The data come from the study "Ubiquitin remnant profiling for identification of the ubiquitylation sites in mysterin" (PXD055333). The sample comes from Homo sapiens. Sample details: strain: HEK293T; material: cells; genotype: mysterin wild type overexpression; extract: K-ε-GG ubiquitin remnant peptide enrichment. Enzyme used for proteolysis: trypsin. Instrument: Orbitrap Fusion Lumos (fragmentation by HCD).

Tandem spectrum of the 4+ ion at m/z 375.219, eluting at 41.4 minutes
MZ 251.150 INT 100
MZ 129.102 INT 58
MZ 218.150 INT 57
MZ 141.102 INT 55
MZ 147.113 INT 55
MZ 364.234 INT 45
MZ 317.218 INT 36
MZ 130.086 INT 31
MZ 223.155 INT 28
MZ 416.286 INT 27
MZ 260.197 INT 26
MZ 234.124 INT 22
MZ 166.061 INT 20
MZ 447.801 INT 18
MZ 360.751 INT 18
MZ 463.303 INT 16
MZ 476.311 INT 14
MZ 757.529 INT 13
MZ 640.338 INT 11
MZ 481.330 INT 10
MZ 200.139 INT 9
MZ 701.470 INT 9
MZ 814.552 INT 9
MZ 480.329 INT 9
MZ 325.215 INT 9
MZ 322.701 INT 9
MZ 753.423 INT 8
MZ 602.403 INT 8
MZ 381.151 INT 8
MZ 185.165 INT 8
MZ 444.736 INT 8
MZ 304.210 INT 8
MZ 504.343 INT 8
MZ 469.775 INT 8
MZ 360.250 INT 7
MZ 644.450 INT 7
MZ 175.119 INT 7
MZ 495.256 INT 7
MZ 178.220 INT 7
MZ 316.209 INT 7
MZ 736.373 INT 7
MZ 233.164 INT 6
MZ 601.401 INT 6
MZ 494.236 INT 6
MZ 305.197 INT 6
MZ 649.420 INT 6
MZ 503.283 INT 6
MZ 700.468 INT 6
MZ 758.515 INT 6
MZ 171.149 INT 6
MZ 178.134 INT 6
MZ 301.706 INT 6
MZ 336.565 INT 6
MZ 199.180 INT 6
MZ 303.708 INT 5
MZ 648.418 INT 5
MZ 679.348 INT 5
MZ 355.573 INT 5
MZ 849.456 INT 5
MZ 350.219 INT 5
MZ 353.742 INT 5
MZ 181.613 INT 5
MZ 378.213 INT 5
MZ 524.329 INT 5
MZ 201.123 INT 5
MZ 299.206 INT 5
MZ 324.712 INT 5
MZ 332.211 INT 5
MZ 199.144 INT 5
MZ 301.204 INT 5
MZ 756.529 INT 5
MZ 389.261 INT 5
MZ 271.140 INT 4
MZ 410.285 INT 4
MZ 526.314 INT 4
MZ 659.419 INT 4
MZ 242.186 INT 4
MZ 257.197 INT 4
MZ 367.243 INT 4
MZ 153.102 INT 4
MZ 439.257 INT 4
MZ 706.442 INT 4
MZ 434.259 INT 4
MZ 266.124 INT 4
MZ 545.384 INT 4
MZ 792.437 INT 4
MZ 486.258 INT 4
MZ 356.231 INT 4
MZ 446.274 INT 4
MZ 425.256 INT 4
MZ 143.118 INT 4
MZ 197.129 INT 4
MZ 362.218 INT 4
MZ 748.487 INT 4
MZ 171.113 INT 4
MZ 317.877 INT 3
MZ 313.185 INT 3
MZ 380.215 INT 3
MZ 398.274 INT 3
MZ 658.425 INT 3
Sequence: K[GG]FIK[GG]LHQDLK
Conf.: low, 40%
Annotation:
- 147.11: y1
- 260.20: y2
- 503.28: y4
- 640.34: y5
- 753.42: y6
- 129.10: y1-18
- 130.09: y1-17
- 242.19: y2-18
- 486.26: y4-17
- 362.22: a2